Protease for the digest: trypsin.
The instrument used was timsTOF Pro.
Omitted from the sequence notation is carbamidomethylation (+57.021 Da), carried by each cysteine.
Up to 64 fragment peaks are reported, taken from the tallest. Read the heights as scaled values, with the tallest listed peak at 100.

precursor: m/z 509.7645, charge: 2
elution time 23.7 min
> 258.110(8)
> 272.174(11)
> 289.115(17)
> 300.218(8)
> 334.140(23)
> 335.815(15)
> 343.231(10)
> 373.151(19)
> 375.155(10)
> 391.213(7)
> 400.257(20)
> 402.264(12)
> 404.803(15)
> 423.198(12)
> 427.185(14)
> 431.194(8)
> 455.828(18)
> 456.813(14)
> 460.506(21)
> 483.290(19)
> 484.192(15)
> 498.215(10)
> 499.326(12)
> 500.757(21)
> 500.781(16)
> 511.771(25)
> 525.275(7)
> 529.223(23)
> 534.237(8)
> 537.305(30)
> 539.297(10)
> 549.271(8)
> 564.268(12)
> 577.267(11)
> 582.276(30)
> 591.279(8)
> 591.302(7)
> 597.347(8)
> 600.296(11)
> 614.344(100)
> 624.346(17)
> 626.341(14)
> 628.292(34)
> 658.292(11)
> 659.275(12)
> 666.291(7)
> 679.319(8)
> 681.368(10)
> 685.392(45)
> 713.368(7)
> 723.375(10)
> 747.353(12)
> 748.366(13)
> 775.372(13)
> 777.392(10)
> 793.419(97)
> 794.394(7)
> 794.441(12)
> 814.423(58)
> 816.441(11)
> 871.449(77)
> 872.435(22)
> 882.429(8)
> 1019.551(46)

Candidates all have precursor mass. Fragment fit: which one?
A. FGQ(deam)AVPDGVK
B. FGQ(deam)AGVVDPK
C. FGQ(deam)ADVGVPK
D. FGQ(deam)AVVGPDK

The answer is C. Matched b and y ion counts: 5 for A, 6 for B, 9 for C and 5 for D.

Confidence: very high
Fragment matches: 258.110 is int GQ(deam)A; 334.140 is b3; 343.231 is y3; 400.257 is y4; 499.326 is y5; 500.757 is p-18^2; 614.344 is y6; 658.292 is b7-18; 659.275 is b7-17; 685.392 is y7; 775.372 is b8; 814.423 is y8; 871.449 is y9